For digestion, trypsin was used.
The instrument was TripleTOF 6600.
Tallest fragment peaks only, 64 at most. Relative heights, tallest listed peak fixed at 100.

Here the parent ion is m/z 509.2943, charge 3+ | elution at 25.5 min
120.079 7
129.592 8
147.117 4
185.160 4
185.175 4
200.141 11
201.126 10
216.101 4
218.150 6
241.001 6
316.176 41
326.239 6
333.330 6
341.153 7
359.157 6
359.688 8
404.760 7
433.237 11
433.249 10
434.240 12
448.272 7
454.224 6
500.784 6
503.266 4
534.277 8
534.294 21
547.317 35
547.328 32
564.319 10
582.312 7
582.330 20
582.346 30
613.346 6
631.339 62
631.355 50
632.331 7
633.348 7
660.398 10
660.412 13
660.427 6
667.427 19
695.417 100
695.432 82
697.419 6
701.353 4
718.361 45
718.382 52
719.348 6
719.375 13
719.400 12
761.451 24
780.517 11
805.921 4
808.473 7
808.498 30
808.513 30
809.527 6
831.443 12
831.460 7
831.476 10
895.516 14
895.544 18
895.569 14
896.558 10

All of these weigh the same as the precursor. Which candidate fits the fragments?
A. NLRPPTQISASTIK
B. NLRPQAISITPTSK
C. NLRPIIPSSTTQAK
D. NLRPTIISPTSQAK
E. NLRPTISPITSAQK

NLRPTIISPTSQAK, labeled D.

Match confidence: 0.99
What each peak is:
695.417,b(6)+
631.339,y(6)+
718.382,y(7)+
316.176,y(6)++
547.317,b(10)++
808.498,b(7)+
534.294,y(5)+
582.330,b(5)+
667.427,a(6)+
895.544,b(8)+
719.375,y(7)+ M+1
780.517,a(7)+
200.141,a(2)+
433.237,y(4)+
564.319,b(5)-H2O+
201.126,y(2)-NH3+
896.558,b(8)+ M+1
359.688,y(7)++
404.760,b(7)++
448.272,b(8)++
831.460,y(8)+
218.150,y(2)+
613.346,y(6)-H2O+
697.419,y(13)-H2O++
216.101,internal SQ
701.353,y(7)-NH3+
147.117,y(1)+